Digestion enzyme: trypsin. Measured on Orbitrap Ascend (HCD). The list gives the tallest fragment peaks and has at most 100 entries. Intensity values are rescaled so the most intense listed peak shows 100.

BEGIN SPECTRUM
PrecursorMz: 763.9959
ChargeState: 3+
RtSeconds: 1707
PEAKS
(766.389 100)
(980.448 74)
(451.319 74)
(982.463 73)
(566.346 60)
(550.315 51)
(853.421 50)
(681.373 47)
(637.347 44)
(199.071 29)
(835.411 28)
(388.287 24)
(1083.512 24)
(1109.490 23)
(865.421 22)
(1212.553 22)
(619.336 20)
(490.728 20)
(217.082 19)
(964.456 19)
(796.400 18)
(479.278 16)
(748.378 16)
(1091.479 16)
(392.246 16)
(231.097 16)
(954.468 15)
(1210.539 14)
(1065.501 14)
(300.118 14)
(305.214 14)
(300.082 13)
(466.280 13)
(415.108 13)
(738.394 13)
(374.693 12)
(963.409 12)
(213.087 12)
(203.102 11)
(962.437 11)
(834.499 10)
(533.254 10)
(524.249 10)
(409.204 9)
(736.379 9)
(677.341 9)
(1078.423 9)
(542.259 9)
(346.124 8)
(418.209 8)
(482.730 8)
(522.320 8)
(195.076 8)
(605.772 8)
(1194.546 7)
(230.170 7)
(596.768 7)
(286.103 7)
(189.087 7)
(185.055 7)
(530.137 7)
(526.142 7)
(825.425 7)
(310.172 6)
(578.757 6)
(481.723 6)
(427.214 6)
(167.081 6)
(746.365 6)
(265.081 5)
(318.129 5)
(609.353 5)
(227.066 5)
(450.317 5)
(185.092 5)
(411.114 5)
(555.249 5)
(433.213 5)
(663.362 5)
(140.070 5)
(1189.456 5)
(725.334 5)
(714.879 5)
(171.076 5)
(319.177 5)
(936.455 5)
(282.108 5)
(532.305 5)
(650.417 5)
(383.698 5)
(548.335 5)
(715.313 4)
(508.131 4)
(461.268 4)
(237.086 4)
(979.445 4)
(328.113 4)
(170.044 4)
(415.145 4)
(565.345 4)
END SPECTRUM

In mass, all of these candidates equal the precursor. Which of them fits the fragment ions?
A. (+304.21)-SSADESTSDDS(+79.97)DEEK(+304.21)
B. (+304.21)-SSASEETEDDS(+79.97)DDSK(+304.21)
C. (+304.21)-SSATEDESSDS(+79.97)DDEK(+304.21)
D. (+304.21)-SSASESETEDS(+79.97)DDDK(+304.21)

Answer: D, (+304.21)-SSASESETEDS(+79.97)DDDK(+304.21).

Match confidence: 0.99
Fragment annotation:
ion	m/z
internal SE-CO	189.09
internal SE-H2O	199.07
internal ET-CO	203.10
internal ET-H2O	213.09
internal SE	217.08
internal ET	231.10
internal SET-H2O	300.12
tag ion	305.21
internal SET	318.13
internal ESE-H2O	328.11
internal ESE	346.12
b1+	392.25
y5-H3PO4++	433.21
y1+	451.32
b2-H2O+	461.27
b2+	479.28
y6-H3PO4++	490.73
a3+	522.32
b3-H2O+	532.31
y2-H2O+	548.34
b3+	550.32
y7-H3PO4++	555.25
y2+	566.35
y8-H3PO4++	605.77
a4+	609.35
b4-H2O+	619.34
b4+	637.35
y3-H2O+	663.36
y3+	681.37
a5+	738.39
b5-H2O+	748.38
b5+	766.39
y4+	796.40
a6+	825.43
b6-H2O+	835.41
b6+	853.42
y5-H3PO4+	865.42
a7+	954.47
b7-H2O+	964.46
y6-H3PO4+	980.45
b7+	982.46
b8-H2O+	1065.50
y6+	1078.42
b8+	1083.51
y7-H3PO4+	1109.49
y7-H2O+	1189.46
b9-H2O+	1194.55
y8-H3PO4+	1210.54
b9+	1212.55